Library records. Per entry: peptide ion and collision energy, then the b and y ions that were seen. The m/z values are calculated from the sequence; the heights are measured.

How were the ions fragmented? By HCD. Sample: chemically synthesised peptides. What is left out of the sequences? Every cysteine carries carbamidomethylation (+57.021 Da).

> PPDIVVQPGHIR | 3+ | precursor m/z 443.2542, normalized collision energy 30
175.12 130 y1
213.13 50 y3++
241.65 10 y4++
288.20 60 y2
290.17 240 y5++
310.14 80 b3
423.22 250 b4
482.28 170 y4
522.29 569 b5
579.34 999 y5
615.85 40 y11++
621.36 330 b6
707.39 80 y6
749.42 40 b7
806.46 50 y7
905.53 30 y8

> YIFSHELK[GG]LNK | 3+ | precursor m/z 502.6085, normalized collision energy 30
147.11 50 y1
261.16 80 y2
277.15 100 b2
374.24 50 y3
498.29 370 y7++
541.80 210 y8++
615.34 999 y9++
671.88 270 y10++
729.46 90 y5
858.50 130 y6
995.56 50 y7
1082.60 50 y8

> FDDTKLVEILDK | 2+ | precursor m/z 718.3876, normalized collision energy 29
147.11 500 y1
262.14 999 y2
263.10 300 b2
375.22 549 y3
378.13 340 b3
479.18 260 b4
488.31 390 y4
529.83 380 y9++
587.34 749 y10++
617.35 280 y5
644.85 440 y11++
716.42 569 y6
720.36 290 b6
819.42 250 b7
829.50 899 y7
948.47 400 b8
957.60 340 y8
1058.65 230 y9
1061.55 380 b9
1173.67 190 y10
1174.64 280 b10
1289.66 180 b11

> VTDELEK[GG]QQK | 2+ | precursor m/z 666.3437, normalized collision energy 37
147.11 250 y1
201.12 490 b2
275.17 180 y2
316.15 240 b3
403.23 300 y3
444.25 70 y6++
445.19 240 b4
558.28 50 b5
566.29 30 y8++
616.81 30 y9++
645.37 969 y4
687.32 30 b6
774.41 999 y5
887.49 799 y6
929.46 30 b7
1016.54 400 y7
1057.52 20 b8
1131.56 699 y8
1232.61 260 y9

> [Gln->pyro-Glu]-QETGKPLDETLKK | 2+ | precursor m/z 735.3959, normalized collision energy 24
147.11 130 y1
275.21 100 y2
342.13 20 b3
489.34 60 y4
527.25 120 b5
536.32 30 y9++
564.83 70 y10++
615.36 160 y11++
618.38 190 y5
733.41 60 y6
737.38 40 b7
846.49 20 y7
852.41 160 b8
943.55 999 y8
981.45 50 b9
1082.50 30 b10
1195.58 170 b11
1323.68 140 b12

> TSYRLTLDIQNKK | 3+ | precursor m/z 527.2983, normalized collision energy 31
147.11 999 y1
189.09 236 b2
259.16 54 y4++
275.21 127 y2
315.70 418 y5++
361.70 109 b6++
373.21 218 y6++
389.25 236 y3
429.76 127 y7++
475.75 164 b8++
517.31 454 y4
614.87 54 y10++
621.34 164 b5
630.39 363 y5
696.40 890 y11++
717.39 145 b12++
722.38 436 b6
739.92 763 y12++
745.42 672 y6
950.49 545 b8
1191.64 54 b10

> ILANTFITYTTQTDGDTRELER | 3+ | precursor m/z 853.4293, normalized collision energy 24
175.12 40 y1
227.18 310 b2
298.21 70 b3
402.22 10 y6++
412.26 10 b4
488.25 60 y8++
513.30 10 b5
660.37 20 b6
710.84 50 y12++
761.36 130 y13++
803.44 50 y6
842.89 150 y14++
893.42 539 y15++
949.96 529 y16++
975.49 80 y8
1023.49 519 y17++
1074.02 330 y18++
1131.04 410 y19++
1166.56 999 y20++
1223.10 70 y21++

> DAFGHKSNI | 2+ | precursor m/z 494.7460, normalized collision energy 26
132.10 80 y1
187.07 320 b2
246.14 60 y2
299.67 80 y5++
328.18 120 y6++
333.18 30 y3
334.14 110 b3
372.18 20 b7++
391.16 50 b4
401.71 999 y7++
429.20 270 b8++
437.23 320 y8++
461.27 160 y4
528.22 80 b5
598.33 230 y5
655.35 709 y6
743.35 100 b7
802.42 330 y7
857.39 130 b8